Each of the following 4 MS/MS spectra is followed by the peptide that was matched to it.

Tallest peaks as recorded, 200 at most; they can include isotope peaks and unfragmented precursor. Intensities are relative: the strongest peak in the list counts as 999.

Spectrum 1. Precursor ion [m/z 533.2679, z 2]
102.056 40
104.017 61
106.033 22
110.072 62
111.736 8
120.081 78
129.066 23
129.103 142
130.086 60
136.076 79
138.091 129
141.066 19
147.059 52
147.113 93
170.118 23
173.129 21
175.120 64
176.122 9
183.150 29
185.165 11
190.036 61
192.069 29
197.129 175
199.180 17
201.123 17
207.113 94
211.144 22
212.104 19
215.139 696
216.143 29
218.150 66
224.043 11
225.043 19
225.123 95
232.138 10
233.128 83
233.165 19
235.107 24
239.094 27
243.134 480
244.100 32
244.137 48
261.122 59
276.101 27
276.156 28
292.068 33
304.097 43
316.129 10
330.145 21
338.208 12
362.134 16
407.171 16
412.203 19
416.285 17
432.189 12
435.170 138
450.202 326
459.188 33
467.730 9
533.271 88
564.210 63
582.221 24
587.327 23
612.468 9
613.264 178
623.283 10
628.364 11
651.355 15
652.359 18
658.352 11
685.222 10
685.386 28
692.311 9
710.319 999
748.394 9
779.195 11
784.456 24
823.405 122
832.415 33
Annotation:
147.113	y1 +K
276.156	y2 +E
450.202	y3 +C[+71.0371]
613.264	y4 +Y
710.319	y5 +P
823.405	y6 +L
412.203	y6 2+
243.134	b2 +EL
129.103	y1-H2O
130.086	y1-NH3
432.189	y3-H2O
692.311	y5-H2O
225.123	b2-H2O
338.208	b3-H2O
102.056	a1
215.139	a2
533.271	parent 2+
183.150	internal LP-CO
211.144	internal LP
233.128	internal PY-CO
261.122	internal PY
276.101	internal C[+71.0371]E-CO
304.097	internal C[+71.0371]E
435.170	internal PYC[+71.0371]
564.210	internal PYC[+71.0371]E
136.076	imm. Y
216.143	a2 M+1
244.137	b2 M+1
ID: ELLPYC[+71.0371]EK (prob. 90%)

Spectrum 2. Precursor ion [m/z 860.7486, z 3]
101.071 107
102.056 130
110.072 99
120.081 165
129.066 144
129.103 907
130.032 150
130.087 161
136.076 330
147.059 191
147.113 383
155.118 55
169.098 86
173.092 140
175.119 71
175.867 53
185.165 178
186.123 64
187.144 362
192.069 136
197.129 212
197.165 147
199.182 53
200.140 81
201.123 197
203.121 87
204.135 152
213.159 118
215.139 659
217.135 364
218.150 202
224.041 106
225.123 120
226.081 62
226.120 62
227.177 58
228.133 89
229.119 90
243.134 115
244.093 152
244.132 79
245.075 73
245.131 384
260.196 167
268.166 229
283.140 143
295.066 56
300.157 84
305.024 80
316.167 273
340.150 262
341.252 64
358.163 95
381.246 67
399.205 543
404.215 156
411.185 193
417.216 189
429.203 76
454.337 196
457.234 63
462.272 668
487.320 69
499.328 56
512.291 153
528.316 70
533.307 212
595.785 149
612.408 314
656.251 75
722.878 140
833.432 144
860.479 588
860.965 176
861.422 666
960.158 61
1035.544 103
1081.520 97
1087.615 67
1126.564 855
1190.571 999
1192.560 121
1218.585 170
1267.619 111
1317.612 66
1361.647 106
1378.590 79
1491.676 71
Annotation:
147.113	y1 +K
204.135	y2 +G
404.215	y4 +AE
1081.520	y10
1218.585	y11 +H
1491.676	y13 +C[+71.0371]V
243.134	b2 +EI
358.163	b3 +D
429.203	b4 +A
129.103	y1-H2O
130.087	y1-NH3
186.123	y2-H2O
225.123	b2-H2O
340.150	b3-H2O
411.185	b4-H2O
102.056	a1
215.139	a2
300.157	internal IDA
101.071	imm. Q
110.072	imm. H
136.076	imm. Y
ID: EIDALGVDYIC[+71.0371]VHTGYDLQAEGK (prob. 90%)

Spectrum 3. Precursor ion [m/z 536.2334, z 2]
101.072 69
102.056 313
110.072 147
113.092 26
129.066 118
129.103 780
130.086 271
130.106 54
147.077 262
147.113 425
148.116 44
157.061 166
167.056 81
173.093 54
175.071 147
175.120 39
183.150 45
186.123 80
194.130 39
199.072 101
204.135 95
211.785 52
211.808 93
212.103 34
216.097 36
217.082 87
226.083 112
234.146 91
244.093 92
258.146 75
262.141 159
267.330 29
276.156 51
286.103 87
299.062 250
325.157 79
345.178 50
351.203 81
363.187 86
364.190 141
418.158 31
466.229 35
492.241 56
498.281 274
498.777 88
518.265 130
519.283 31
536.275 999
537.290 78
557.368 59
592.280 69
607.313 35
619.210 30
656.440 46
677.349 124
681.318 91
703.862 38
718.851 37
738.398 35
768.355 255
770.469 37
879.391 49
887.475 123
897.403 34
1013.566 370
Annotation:
147.113	y1 +K
204.135	y2 +G
351.203	y3 +F
466.229	y4 +D
681.318	y6 +SQ
768.355	y7 +S
897.403	y8 +E
175.071	b2 +SS
129.103	y1-H2O
130.086	y1-NH3
186.123	y2-H2O
879.391	y8-H2O
157.061	b2-H2O
286.103	b3-H2O
147.077	a2
418.158	internal SSQD
101.072	imm. Q
102.056	imm. E
130.106	y1-H2O M+1
148.116	y1 M+1
ID: SSESSQDFGK (prob. 99%)
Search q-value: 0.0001

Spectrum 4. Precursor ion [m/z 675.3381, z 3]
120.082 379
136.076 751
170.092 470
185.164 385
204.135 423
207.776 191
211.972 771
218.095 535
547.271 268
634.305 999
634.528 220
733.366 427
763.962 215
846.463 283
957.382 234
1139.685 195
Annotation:
204.135	y2 +GK
547.271	y5 +LDD
634.305	y6 +S
733.366	y7 +V
846.463	y8 +I
218.095	a2
136.076	imm. Y
ID: NMTAIGQYEGIIVSLDDGK (prob. 90%)
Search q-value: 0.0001

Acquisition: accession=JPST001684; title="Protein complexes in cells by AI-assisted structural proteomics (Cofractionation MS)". The sample is from Bacillus subtilis subsp. subtilis str. 168. Protein cleavage by trypsin. For these measurements the instrument was Q Exactive.